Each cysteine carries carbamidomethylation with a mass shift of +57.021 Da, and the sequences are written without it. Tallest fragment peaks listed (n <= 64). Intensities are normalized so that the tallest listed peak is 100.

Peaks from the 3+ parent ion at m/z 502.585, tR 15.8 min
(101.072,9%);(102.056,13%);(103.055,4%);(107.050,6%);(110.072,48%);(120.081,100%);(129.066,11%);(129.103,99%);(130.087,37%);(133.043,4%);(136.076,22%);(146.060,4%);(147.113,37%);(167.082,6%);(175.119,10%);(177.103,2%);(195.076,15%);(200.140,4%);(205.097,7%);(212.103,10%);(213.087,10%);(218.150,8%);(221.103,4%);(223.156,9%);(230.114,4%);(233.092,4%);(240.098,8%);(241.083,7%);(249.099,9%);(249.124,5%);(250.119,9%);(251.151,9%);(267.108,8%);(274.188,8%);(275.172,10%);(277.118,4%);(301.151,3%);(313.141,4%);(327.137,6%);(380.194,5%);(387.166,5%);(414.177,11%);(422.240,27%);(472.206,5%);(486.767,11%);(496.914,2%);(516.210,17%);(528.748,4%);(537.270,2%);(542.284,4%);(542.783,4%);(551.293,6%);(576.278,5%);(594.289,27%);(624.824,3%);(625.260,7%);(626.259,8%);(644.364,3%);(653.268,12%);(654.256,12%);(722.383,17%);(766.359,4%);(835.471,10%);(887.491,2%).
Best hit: QEFEHLKGDFGAK (99%)
Modified residues: none; Elemental formula: C68H100N18O21; Explained intensity: 81%; Backbone bonds with an ion: 11 of 12; Species: Homo sapiens; Precursor neutral mass: 1504.733 Da; Residues whose order the peaks leave open: Q1-E2
What each peak is: 101.072 -> a1 | 102.056 -> Imm-E | 110.072 -> Imm-H | 120.081 -> Imm-F | 129.066 -> int GA | 129.103 -> y1-H2O | 130.087 -> y1-NH3 | 147.113 -> y1 | 177.103 -> int FG-CO | 200.140 -> y2-H2O | 205.097 -> int FG | 218.150 -> y2 | 223.156 -> int HL-CO | 230.114 -> a2 | 240.098 -> b2-H2O | 241.083 -> b2-NH3 | 249.099 -> int EH-H2O | 249.124 -> int EF-CO | 251.151 -> int HL | 267.108 -> int EH | 275.172 -> y3 | 277.118 -> int EF | 301.151 -> int KGD | 327.137 -> b5-H2O^2 | 380.194 -> int EHL | 387.166 -> b3-H2O | 414.177 -> int FEH | 422.240 -> y4 | 486.767 -> y9^2 | 496.914 -> precursor-NH3^3 | 516.210 -> b4-H2O | 537.270 -> y5 | 542.284 -> y10-H2O^2 | 542.783 -> y10-H2O^2+i | 551.293 -> y10^2 | 576.278 -> y6-H2O | 594.289 -> y6 | 624.824 -> y11^2 | 653.268 -> b5-H2O | 654.256 -> b5-NH3 | 722.383 -> y7 | 766.359 -> b6-H2O | 835.471 -> y8

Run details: Species of origin: Homo sapiens. Recorded for this sample: strain: HUVEC (primary human umbilical vein endothelial cells); material: cell culture supernatant (secretome); treatment: interleukin-1 beta; method: shotgun LC-MS/MS, Q Exactive. The protein sample was treated with trypsin for digestion. Peptide fragmentation: HCD.